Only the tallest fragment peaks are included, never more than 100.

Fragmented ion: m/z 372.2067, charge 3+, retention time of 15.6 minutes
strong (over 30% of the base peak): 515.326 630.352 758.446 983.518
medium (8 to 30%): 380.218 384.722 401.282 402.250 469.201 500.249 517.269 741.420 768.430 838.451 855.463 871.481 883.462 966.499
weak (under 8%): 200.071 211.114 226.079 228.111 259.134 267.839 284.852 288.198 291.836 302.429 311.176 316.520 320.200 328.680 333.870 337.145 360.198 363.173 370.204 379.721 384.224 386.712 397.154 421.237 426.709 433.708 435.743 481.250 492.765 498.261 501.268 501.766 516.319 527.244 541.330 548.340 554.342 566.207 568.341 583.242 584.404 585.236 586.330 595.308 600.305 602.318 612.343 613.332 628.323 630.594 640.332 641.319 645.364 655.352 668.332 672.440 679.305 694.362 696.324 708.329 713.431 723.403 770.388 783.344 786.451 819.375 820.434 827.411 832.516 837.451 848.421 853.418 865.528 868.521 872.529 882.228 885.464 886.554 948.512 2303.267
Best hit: LENKDNIRL (99%)
Chemical formula: C47H83N15O16
Calculated mass: 1113.6142 Da
Error: -14.3 ppm
Explained intensity: 52%
Backbone bonds with an ion: 7 of 8
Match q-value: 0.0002
Protein's organism: Homo sapiens
Observed mass: 1113.598 Da
Residues whose order the peaks leave open: E2-N3
Peaks accounted for:
| m/z | ion |
|---|---|
| 288.198 | y_2+ |
| 401.282 | y_3+ |
| 515.326 | y_4+ |
| 630.352 | y_5+ |
| 758.446 | y_6+ |
| 379.721 | y_6++ |
| 501.268 | y_8++ |
| 600.305 | b_5+ |
| 827.411 | b_7+ |
| 983.518 | b_8+ |
| 612.343 | y_5-H2O+ |
| 613.332 | y_5-NH3+ |
| 741.420 | y_6-NH3+ |
| 855.463 | y_7-NH3+ |
| 492.765 | y_8-NH3++ |
| 696.324 | b_6-H2O+ |
| 966.499 | b_8-NH3+ |

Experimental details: The sample was obtained from Homo sapiens. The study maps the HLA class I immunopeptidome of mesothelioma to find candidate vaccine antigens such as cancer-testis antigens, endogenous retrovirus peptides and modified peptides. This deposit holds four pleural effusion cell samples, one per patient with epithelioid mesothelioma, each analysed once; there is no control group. Sample details: material: pleural effusion cells; clinical group: epithelioid malignant pleural mesothelioma; extract: HLA class I peptides (W6/32 immunoprecipitation). Digestion: none; peptides measured without protease treatment. The peptides were measured on Bruker Daltonics timsTOF series.